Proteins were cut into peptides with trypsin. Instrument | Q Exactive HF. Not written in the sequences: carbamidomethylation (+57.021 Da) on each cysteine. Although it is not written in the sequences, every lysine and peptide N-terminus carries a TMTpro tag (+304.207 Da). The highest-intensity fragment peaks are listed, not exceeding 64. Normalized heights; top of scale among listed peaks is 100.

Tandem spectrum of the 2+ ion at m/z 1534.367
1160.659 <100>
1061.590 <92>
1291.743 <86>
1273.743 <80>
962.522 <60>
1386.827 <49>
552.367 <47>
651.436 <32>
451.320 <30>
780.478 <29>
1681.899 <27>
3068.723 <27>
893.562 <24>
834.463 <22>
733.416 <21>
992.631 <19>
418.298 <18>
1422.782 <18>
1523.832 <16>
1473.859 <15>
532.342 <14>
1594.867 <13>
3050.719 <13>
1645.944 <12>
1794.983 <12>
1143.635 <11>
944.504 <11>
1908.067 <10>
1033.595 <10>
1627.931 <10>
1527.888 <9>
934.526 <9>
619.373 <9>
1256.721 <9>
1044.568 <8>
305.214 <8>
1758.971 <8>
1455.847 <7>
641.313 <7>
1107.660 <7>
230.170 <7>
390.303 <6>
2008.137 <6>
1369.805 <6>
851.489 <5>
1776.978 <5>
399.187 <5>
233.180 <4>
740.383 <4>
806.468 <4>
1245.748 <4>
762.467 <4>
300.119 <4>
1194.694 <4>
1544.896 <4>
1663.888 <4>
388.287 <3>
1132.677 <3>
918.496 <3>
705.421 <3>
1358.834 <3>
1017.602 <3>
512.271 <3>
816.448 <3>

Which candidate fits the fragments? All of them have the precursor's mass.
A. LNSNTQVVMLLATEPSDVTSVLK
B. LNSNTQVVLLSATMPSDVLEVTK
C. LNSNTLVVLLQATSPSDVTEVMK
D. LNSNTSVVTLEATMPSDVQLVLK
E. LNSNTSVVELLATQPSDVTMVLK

Candidate B.

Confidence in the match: near certain
Matched peaks:
  451.320 y(1) +K
  552.367 y(2) +T
  651.436 y(3) +V
  780.478 y(4) +E
  893.562 y(5) +L
  992.631 y(6) +V
  1107.660 y(7) +D
  1194.694 y(8) +S
  1291.743 y(9) +P
  1422.782 y(10) +M
  1523.832 y(11) +T
  1594.867 y(12) +A
  1681.899 y(13) +S
  1794.983 y(14) +L
  1908.067 y(15) +L
  418.298 b(1) +L
  532.342 b(2) +N
  619.373 b(3) +S
  733.416 b(4) +N
  834.463 b(5) +T
  962.522 b(6) +Q
  1061.590 b(7) +V
  1160.659 b(8) +V
  1273.743 b(9) +L
  1386.827 b(10) +L
  1473.859 b(11) +S
  1544.896 b(12) +A
  1645.944 b(13) +T
  1776.978 b(14) +M
  762.467 y(4)-18
  1663.888 y(13)-18
  816.448 b(5)-18
  944.504 b(6)-18
  1044.568 b(7)-17
  1143.635 b(8)-17
  1256.721 b(9)-17
  1369.805 b(10)-17
  1455.847 b(11)-18
  1627.931 b(13)-18
  1758.971 b(14)-18
  390.303 a(1)
  705.421 a(4)
  806.468 a(5)
  934.526 a(6)
  1033.595 a(7)
  1245.748 a(9)
  1358.834 a(10)
  300.119 internal-PSD
  399.187 internal-PSDV
  512.271 internal-PSDVL
  641.313 internal-PSDVLE
  305.214 whole tag